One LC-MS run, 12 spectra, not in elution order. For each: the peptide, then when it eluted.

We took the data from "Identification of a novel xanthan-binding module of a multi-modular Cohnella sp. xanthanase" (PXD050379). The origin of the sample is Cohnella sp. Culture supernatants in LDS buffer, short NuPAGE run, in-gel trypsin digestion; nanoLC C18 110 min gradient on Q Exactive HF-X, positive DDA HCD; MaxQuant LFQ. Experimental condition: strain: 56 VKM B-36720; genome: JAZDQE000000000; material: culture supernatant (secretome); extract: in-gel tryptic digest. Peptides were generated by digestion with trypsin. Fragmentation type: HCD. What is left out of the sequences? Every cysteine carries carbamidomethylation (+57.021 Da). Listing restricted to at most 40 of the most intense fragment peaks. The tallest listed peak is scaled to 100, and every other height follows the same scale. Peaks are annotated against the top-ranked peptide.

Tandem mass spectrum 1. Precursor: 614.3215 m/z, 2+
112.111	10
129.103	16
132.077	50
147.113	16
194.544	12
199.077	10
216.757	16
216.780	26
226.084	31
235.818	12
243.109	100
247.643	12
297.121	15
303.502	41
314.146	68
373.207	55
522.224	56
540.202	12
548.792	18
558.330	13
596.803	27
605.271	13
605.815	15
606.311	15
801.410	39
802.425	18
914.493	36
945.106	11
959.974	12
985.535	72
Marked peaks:
147.113,y1 +K
373.207,y3 +PE
558.330,y5 +GK
801.410,y7 +NE
914.493,y8 +L
985.535,y9 +A
243.109,b2 +NQ
314.146,b3 +A
129.103,y1-H2O
548.792,y10-NH3 2+
226.084,b2-NH3
297.121,b3-NH3
605.815,p-NH3 2+
Hits:
1) NQALNEGKPEK (confidence 0.99)
Recorded at 20.8 min

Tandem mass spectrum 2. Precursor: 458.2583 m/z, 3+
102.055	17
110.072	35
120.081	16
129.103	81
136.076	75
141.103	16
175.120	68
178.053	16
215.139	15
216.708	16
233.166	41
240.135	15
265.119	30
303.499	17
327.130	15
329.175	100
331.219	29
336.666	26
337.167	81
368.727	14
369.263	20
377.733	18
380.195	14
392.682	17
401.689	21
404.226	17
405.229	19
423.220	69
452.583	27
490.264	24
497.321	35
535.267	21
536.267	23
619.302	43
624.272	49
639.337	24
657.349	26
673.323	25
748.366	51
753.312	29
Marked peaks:
175.120,y1 +R
490.264,y4 +SLD
619.302,y5 +E
369.263,b3 +RLV
497.321,b4 +Q
377.733,b6 2+ +KE
368.727,b6-H2O 2+
452.583,p-NH3 3+
102.055,imm E
Hits:
1) RLVQKEESLDR (confidence 0.99)
Recorded at 24.9 min

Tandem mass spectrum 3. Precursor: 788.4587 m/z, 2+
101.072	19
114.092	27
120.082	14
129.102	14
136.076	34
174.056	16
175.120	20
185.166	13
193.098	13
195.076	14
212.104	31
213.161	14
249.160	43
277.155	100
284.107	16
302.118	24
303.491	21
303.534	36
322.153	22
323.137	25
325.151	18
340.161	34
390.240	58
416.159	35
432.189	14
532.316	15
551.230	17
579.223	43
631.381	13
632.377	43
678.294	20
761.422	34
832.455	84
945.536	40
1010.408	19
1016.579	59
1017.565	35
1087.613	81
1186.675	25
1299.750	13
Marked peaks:
175.120,y1 +R
632.377,y6
761.422,y7 +E
832.455,y8 +A
945.536,y9 +L
1016.579,y10 +A
1087.613,y11 +A
1186.675,y12 +V
1299.750,y13 +L
277.155,b2 +YL
390.240,b3 +L
631.381,b6 +VAA
249.160,a2
185.166,int LV-CO
213.161,int LV
136.076,imm Y
Hits:
1) YLLVAALAEGTSVIR (confidence 0.99)
Recorded at 63.1 min

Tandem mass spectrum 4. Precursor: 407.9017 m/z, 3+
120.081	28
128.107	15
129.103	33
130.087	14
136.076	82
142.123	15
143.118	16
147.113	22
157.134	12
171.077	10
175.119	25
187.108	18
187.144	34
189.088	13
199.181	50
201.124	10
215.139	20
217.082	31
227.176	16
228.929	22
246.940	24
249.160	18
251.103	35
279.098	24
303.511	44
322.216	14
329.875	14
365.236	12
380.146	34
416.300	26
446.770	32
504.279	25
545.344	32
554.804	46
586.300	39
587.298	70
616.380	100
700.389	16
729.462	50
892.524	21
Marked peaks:
147.113,y1 +K
416.300,y3 +LR
545.344,y4 +E
616.380,y5 +A
729.462,y6 +L
365.236,y6 2+
892.524,y7 +Y
446.770,y7 2+
504.279,y8 2+ +D
554.804,y9 2+ +T
215.139,b2 +IT
129.103,y1-H2O
130.087,y1-NH3
187.144,a2
189.088,int TD-CO
217.082,int TD
251.103,int DY-CO
279.098,int DY
380.146,int TDY
136.076,imm Y
Hits:
1) ITDYLAELRK (confidence 0.99)
Recorded at 46.9 min

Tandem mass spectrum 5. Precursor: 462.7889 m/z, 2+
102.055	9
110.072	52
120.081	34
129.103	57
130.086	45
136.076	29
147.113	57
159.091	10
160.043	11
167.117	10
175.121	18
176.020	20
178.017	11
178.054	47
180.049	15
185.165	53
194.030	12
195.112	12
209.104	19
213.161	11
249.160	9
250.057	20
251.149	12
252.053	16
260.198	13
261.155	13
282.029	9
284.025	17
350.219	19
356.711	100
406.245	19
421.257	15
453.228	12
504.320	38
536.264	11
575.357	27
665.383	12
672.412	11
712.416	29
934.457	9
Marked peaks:
147.113,y1 +K
260.198,y2 +I
504.320,y4 +PF
575.357,y5 +A
712.416,y6 +H
356.711,y6 2+
406.245,y7 2+ +V
213.161,b2 +LV
350.219,b3 +H
421.257,b4 +A
665.383,b6 +PF
129.103,y1-H2O
130.086,y1-NH3
185.165,a2
209.104,int HA
453.228,int HAPF
110.072,imm H
120.081,imm F
Hits:
1) LVHAPFIK (confidence 0.99)
Recorded at 41.1 min

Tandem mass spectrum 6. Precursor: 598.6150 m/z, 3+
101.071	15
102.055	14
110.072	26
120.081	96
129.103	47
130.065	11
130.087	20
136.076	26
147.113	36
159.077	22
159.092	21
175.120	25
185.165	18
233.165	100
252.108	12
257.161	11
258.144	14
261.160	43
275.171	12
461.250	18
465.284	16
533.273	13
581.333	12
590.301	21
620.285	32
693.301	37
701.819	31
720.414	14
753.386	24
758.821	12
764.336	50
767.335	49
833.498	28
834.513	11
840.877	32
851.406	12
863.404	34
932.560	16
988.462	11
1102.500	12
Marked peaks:
147.113,y1 +K
275.171,y2 +Q
461.250,y3 +W
590.301,y4 +E
851.406,y6 +NF
988.462,y7 +H
1102.500,y8 +N
620.285,y9 2+ +H
701.819,y10 2+ +Y
767.335,y11 2+ +M
840.877,y12 2+ +F
261.160,b2 +LF
129.103,y1-H2O
130.087,y1-NH3
257.161,y2-H2O
258.144,y2-NH3
693.301,y10-NH3 2+
758.821,y11-NH3 2+
233.165,a2
252.108,int HN
101.071,imm Q
102.055,imm E
110.072,imm H
120.081,imm F
136.076,imm Y
159.092,imm W
Hits:
1) LFMYHNHNFEWQK (confidence 0.99)
Likely interfering peptide: LTHLPTGIVVACQTER [z=3] - y1 175.120, b4 465.284, y6 764.336, y7 863.404, b9 932.560
Recorded at 45.1 min

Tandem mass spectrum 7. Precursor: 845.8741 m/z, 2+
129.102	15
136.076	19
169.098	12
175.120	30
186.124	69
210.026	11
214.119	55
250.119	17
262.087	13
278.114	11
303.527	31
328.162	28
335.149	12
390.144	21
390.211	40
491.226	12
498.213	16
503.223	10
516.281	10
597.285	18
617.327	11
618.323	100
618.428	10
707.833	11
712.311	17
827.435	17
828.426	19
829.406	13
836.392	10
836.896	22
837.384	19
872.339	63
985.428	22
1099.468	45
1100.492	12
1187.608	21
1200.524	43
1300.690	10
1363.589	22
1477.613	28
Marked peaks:
175.120,y1 +R
335.149,y2 +C
498.213,y3 +Y
597.285,y4 +V
712.311,y5 +D
872.339,y6 +C
985.428,y7 +I
1099.468,y8 +N
1200.524,y9 +T
1363.589,y10 +Y
1477.613,y11 +N
214.119,b2 +NV
328.162,b3 +N
491.226,b4 +Y
186.124,a2
250.119,int NY-CO
278.114,int NY
136.076,imm Y
Hits:
1) NVNYTNICDVYCR (confidence 0.99)
Recorded at 45.7 min

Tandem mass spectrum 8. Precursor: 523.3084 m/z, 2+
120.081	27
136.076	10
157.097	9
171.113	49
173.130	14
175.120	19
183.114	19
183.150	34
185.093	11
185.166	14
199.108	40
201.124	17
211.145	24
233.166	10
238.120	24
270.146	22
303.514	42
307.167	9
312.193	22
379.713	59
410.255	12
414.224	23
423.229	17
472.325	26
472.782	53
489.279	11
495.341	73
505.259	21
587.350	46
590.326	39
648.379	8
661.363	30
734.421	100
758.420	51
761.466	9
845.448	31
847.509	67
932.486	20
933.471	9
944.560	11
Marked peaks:
175.120,y1 +R
472.325,y4 +ALL
587.350,y5 +D
734.421,y6 +F
847.509,y7 +L
944.560,y8 +P
472.782,y8 2+
199.108,b2 +TP
312.193,b3 +L
171.113,a2
183.150,int PL-CO
211.145,int PL
120.081,imm F
Hits:
1) TPLFDALLR (confidence 0.99)
Likely interfering peptide: LSSPATLNSR [z=2] - b2 201.124, y4 489.279, y5 590.326, y6 661.363, y7 758.420, y8 845.448, y9 932.486
Recorded at 59.1 min

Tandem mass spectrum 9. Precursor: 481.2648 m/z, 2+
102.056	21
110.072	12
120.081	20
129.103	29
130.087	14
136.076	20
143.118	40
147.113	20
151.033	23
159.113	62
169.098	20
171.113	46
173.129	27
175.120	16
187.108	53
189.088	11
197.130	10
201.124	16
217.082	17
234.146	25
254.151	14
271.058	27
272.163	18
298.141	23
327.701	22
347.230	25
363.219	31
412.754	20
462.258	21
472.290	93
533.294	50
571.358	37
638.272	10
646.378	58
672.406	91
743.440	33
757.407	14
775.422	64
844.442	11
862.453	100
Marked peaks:
147.113,y1 +K
234.146,y2 +S
347.230,y3 +L
462.258,y4 +D
533.294,y5 +A
646.378,y6 +L
775.422,y7 +E
862.453,y8 +S
187.108,b2 +VS
129.103,y1-H2O
130.087,y1-NH3
757.407,y7-H2O
844.442,y8-H2O
169.098,b2-H2O
298.141,b3-H2O
159.113,a2
173.129,int LS-CO
189.088,int SE-CO
201.124,int LS
217.082,int SE
102.056,imm E
Hits:
1) VSELADLSK (confidence 0.99)
Recorded at 39.3 min

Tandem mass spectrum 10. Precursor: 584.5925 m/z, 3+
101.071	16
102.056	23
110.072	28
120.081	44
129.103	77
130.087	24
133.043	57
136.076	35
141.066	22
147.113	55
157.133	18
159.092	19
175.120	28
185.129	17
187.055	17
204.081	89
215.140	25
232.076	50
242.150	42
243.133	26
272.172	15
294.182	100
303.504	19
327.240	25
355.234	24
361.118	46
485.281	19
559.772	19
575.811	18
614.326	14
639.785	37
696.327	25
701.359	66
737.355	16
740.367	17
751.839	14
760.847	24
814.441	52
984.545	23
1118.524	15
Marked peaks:
147.113,y1 +K
294.182,y2 +F
740.367,y6
1118.524,y10
559.772,y10 2+
639.785,y11 2+ +C
696.327,y12 2+ +L
760.847,y13 2+ +E
232.076,b2 +CA
361.118,b3 +E
129.103,y1-H2O
130.087,y1-NH3
751.839,y13-H2O 2+
133.043,a1
204.081,a2
157.133,int AL-CO
185.129,int AL
215.140,int EL-CO
243.133,int EL
102.056,imm E
110.072,imm H
120.081,imm F
Hits:
1) CAELCGPSHALM(+15.99)DFK (confidence 0.99)
Recorded at 46.9 min

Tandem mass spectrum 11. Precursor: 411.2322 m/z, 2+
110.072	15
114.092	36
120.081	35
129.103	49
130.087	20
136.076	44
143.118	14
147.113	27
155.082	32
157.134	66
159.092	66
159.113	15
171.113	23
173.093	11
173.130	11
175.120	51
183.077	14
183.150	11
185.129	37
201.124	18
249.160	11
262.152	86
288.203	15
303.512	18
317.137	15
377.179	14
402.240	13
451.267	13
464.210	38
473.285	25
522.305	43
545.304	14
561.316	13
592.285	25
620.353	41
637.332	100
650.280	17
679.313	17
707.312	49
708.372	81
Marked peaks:
175.120,y1 +R
288.203,y2 +I
451.267,y3 +Y
522.305,y4 +A
637.332,y5 +D
708.372,y6 +A
185.129,b2 +IA
157.134,a2
136.076,imm Y
Hits:
1) IADAYIR (confidence 0.98)
Recorded at 35.8 min

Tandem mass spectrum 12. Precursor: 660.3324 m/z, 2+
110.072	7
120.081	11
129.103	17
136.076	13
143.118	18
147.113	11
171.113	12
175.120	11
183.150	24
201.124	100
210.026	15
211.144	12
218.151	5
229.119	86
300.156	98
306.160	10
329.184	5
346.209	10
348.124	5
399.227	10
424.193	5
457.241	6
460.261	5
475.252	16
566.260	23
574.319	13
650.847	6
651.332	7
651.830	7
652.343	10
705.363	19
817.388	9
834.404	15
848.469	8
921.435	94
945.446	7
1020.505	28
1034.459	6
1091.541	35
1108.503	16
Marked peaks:
147.113,y1 +K
218.151,y2 +A
346.209,y3 +Q
475.252,y4 +E
574.319,y5 +V
705.363,y6 +M
834.404,y7 +E
921.435,y8 +S
1020.505,y9 +V
1091.541,y10 +A
229.119,b2 +DI
300.156,b3 +A
399.227,b4 +V
129.103,y1-H2O
329.184,y3-NH3
457.241,y4-H2O
201.124,a2
143.118,int AV-CO
171.113,int AV
348.124,int SEM
Hits:
1) DIAVSEMVEQAK (confidence 0.99)
Recorded at 47.6 min